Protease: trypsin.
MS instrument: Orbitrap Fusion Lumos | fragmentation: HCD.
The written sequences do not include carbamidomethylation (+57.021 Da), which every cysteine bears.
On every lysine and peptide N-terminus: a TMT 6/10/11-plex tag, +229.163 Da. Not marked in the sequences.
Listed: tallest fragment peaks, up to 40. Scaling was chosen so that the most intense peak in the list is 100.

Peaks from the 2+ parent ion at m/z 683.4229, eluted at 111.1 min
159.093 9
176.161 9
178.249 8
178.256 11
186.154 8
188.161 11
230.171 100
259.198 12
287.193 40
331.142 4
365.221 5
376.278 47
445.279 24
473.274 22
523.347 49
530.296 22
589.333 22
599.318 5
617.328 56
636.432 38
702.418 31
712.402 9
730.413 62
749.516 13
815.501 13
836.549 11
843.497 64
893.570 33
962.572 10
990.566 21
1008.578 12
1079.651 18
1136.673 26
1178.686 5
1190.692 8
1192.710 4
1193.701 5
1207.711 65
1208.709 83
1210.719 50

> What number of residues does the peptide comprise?
Residue count: 8.

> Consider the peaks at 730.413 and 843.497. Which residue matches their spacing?
Peak-to-peak difference 113.084; matches leucine or isoleucine (L/I), residue mass 113.084.

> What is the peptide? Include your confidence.
- GWGSLLFK	99%

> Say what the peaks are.
ion	m/z
imm. W	159.09
intact tag	230.17
a1	259.20
b1	287.19
internal WGS	331.14
y1	376.28
a2	445.28
b2	473.27
y2	523.35
b3	530.30
a4	589.33
b4-H2O	599.32
b4	617.33
y3	636.43
a5	702.42
b5-H2O	712.40
b5	730.41
y4	749.52
a6	815.50
y5	836.55
b6	843.50
y6	893.57
a7	962.57
b7	990.57
y7	1079.65

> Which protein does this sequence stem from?
Cobalt-precorrin-5B C(1)-methyltransferase (cbiD, Q24Q31), residues 323 to 330.

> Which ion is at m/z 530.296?
mz=530.296; ion=b3; description=the first 3 residues (GWG), charge 1+

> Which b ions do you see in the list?
b1, b2, b3, b4, b5, b6 and b7.

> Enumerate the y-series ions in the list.
y1, y2, y3, y4, y5, y6 and y7.